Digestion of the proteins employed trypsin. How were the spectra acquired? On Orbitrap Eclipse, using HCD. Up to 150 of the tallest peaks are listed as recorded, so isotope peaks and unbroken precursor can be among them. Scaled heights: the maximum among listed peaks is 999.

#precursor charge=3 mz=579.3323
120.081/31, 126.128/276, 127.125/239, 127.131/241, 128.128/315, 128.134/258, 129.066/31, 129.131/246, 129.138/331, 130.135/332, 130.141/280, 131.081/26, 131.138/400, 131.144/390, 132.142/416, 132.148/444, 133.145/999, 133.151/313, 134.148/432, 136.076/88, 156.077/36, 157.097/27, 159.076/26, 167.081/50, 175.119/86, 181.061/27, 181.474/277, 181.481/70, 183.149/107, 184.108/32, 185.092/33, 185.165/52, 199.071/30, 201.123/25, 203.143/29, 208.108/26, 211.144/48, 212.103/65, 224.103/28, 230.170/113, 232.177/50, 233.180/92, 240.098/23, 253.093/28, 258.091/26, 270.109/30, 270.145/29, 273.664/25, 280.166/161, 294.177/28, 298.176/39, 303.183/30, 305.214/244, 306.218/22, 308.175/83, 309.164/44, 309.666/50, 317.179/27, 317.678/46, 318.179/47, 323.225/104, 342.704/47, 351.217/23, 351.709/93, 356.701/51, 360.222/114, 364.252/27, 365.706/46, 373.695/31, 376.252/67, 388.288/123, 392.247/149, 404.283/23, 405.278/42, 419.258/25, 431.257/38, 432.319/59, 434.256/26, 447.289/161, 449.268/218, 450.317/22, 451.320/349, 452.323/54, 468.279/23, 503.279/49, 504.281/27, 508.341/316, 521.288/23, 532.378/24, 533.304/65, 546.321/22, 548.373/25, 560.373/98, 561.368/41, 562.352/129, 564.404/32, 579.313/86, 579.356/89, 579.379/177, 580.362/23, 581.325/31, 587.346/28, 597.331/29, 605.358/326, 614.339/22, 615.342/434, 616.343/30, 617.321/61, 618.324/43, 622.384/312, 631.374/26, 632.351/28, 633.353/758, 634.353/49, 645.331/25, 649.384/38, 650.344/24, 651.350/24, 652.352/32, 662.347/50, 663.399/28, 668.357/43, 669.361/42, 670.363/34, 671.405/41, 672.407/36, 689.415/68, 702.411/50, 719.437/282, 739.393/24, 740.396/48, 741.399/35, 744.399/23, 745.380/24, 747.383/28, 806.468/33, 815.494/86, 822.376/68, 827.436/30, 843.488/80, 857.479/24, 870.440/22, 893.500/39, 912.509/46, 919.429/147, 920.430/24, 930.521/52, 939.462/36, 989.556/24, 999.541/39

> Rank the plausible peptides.
(tmtpro)-SGPSPLSSPNGK(tmtpro) 99%

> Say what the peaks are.
mz,ion
126.128,reporter ion
127.125,reporter ion
127.131,reporter ion
128.128,reporter ion
128.134,reporter ion
129.131,reporter ion
129.138,reporter ion
130.135,reporter ion
130.141,reporter ion
131.138,reporter ion
131.144,reporter ion
132.142,reporter ion
132.148,reporter ion
133.145,reporter ion
133.151,reporter ion
134.148,reporter ion
157.097,int(PS-CO)
167.081,int(PS-H2O)
183.149,int(PL-CO)
184.108,int(PN-CO)
185.092,int(PS)
201.123,int(LS)
211.144,int(PL)
212.103,int(PN)
280.166,int(SPL-H2O)
298.176,int(SPL)
303.183,y3-NH3++
305.214,cleaved tag
306.218,cleaved tag iso1
351.709,y4-NH3++
360.222,y4++
364.252,a1+
392.247,b1+
431.257,b2-H2O+
449.268,b2+
451.320,y1+
452.323,y1+ iso1
508.341,y2+
546.321,b3+
605.358,y3-NH3+
615.342,b4-H2O+
616.343,b4-H2O+ iso1
622.384,y3+
633.353,b4+
634.353,b4+ iso1
702.411,y4-NH3+
719.437,y4+
806.468,y5+
815.494,a6+
843.488,b6+
893.500,y6+
912.509,b7-H2O+
930.521,b7+
989.556,y7-NH3+
999.541,b8-H2O+

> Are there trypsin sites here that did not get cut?
It has none.

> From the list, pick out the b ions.
b1, b2, b3, b4, b6 and b7.

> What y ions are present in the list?
y1, y2, y3, y4, y5 and y6.